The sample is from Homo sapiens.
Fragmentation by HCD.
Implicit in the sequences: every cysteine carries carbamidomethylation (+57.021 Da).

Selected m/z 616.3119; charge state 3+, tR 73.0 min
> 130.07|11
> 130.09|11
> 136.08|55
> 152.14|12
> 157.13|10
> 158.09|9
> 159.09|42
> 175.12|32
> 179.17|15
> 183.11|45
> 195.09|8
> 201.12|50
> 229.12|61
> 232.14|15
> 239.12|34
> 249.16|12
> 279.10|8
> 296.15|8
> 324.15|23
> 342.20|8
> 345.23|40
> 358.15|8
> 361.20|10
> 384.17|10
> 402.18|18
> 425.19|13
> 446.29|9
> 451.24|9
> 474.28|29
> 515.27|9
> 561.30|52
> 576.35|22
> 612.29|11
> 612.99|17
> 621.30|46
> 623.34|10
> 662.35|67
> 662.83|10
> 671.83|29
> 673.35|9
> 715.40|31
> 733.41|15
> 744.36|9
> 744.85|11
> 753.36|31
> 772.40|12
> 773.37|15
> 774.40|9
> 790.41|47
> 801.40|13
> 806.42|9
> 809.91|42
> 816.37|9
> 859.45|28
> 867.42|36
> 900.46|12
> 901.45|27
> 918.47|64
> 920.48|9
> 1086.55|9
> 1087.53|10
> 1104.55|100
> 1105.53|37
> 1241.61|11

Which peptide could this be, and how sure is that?
1. LDIYTHWQQTSELGR, 99%

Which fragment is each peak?
175.12 = y1, 232.14 = y2, 345.23 = y3, 561.30 = y5, 662.35 = y6, 790.41 = y7, 918.47 = y8, 1104.55 = y9, 1241.61 = y10, 621.30 = y10++, 671.83 = y11++, 753.36 = y12++, 809.91 = y13++, 867.42 = y14++, 229.12 = b2, 342.20 = b3, 158.09 = y1-NH3, 772.40 = y7-H2O, 900.46 = y8-H2O, 901.45 = y8-NH3, 1087.53 = y9-NH3, 662.83 = y11-H2O++, 744.36 = y12-H2O++, 744.85 = y12-NH3++, 201.12 = a2, 239.12 = int(TH), 296.15 = int(HW-CO), 324.15 = int(HW), 384.17 = int(YTH-H2O), 402.18 = int(YTH), 425.19 = int(THW), 515.27 = int(IYTH), 136.08 = imm(Y), 159.09 = imm(W)

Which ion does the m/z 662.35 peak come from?
The signal at m/z 662.35 corresponds to y6, namely the last 6 residues (TSELGR), charge 1+.

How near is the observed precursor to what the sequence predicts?
Compared with the calculated m/z (616.3076), the error amounts to +7.0 ppm.